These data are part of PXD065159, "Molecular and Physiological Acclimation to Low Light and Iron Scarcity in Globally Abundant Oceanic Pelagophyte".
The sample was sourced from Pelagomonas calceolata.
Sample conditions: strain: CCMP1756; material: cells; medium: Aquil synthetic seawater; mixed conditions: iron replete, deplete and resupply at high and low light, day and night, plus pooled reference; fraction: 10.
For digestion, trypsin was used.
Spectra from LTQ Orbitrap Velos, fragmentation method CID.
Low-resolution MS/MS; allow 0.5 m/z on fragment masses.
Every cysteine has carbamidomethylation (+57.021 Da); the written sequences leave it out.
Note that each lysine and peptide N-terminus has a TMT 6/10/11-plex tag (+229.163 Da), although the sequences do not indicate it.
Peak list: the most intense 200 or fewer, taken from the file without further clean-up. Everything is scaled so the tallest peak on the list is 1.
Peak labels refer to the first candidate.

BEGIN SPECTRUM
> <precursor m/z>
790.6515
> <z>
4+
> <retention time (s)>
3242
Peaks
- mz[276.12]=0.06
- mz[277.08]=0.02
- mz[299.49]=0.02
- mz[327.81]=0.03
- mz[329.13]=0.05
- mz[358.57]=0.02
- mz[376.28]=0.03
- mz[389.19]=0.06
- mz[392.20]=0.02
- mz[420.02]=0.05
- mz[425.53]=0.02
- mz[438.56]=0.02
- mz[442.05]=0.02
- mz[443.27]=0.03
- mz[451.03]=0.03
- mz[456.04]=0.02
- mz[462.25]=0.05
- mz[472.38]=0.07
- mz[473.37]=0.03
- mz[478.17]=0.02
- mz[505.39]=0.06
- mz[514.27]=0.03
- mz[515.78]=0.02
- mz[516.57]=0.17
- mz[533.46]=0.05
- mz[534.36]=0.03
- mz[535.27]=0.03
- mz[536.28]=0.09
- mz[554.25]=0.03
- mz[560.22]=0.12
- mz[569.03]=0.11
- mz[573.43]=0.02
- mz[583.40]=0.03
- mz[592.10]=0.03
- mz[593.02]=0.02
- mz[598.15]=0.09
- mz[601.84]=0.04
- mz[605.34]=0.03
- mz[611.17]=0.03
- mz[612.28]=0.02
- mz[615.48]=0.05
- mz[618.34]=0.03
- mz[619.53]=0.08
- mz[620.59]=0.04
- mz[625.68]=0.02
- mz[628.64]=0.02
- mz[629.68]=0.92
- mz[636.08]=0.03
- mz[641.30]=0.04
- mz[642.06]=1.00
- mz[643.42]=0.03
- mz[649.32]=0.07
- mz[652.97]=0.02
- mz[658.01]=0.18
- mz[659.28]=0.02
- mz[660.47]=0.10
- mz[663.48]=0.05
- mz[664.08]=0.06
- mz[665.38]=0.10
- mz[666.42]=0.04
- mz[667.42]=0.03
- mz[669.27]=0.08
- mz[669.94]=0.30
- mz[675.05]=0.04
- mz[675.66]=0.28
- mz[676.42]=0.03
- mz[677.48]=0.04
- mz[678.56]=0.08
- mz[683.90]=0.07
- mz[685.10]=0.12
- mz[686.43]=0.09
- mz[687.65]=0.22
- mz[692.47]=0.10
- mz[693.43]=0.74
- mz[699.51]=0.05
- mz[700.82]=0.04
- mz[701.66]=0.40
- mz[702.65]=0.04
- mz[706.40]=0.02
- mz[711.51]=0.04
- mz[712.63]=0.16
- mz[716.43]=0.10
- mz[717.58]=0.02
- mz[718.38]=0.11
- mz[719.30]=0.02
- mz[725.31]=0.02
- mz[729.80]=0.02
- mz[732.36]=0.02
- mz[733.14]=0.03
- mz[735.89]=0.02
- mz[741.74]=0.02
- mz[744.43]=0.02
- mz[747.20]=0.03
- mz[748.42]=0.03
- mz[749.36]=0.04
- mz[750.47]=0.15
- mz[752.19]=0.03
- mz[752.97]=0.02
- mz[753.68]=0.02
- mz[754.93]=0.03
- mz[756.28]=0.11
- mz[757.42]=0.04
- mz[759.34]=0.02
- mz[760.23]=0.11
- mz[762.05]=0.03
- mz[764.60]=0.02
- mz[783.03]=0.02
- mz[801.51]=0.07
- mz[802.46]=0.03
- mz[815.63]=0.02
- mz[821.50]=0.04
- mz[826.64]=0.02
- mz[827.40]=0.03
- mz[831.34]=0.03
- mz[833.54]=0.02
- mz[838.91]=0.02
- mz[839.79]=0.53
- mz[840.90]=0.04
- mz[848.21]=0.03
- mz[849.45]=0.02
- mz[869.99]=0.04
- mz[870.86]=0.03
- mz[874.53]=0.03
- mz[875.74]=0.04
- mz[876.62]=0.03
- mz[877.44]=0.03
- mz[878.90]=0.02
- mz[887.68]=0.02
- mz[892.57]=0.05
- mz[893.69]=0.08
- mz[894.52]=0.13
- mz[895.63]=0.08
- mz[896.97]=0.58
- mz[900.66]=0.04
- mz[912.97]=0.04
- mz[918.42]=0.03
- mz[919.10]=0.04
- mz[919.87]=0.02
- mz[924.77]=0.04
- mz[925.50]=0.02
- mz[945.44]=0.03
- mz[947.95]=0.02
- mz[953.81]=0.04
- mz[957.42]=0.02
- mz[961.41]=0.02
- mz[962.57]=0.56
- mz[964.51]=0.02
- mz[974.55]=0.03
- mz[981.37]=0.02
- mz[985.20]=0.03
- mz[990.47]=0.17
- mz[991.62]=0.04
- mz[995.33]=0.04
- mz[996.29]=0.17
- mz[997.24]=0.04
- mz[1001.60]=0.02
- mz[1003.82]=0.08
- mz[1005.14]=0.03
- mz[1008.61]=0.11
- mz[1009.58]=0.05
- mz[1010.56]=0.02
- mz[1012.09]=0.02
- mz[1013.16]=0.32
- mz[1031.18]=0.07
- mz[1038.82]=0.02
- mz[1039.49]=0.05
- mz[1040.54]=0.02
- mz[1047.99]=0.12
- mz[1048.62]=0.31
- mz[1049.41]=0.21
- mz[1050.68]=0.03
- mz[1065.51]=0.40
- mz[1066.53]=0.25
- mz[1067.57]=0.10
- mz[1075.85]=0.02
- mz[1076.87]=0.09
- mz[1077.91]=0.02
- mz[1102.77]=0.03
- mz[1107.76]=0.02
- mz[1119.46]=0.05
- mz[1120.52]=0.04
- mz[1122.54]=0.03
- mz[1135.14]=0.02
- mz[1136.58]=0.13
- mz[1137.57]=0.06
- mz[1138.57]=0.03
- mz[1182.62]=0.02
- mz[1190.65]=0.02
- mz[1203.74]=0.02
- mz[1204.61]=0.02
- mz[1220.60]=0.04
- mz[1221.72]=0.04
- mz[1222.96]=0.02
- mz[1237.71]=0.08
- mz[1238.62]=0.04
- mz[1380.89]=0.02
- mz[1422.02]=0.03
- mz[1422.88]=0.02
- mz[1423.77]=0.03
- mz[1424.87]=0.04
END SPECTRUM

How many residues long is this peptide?
Residue count: 26.

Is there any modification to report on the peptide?
Yes, the peptide has oxidation on M23.

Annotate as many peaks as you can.
443.27 b3+, 536.28 y4+, 569.03 y10++, 615.48 b5+, 629.68 b9++, 658.01 b10++, 665.38 y5+, 666.42 y5+ 13C, 685.10 y12++, 701.66 b11++, 801.51 b7+, 802.46 b7+ 13C, 839.79 b13++, 894.52 y7+, 895.63 y7+ 13C, 896.97 b14++, 990.47 y8-H2O+, 991.62 y8-H2O+ 13C, 1003.82 b16-H2O++, 1008.61 y8+, 1009.58 y8+ 13C, 1047.99 b17++, 1065.51 y9+, 1066.53 y9+ 13C, 1076.87 b18++, 1136.58 y10+, 1137.57 y10+ 13C

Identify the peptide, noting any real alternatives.
AAAATGEVKGSYLNMTAGNNDEM[Oxidation]ITR (high)

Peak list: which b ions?
b3, b5, b7, b9, b10, b11, b13, b14, b17 and b18.

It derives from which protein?
Ribulose bisphosphate carboxylase large chain (PCAL00307_LOCUS749, A0A7S3ZJL7), residues 232 to 257 (shared; other genes: 1).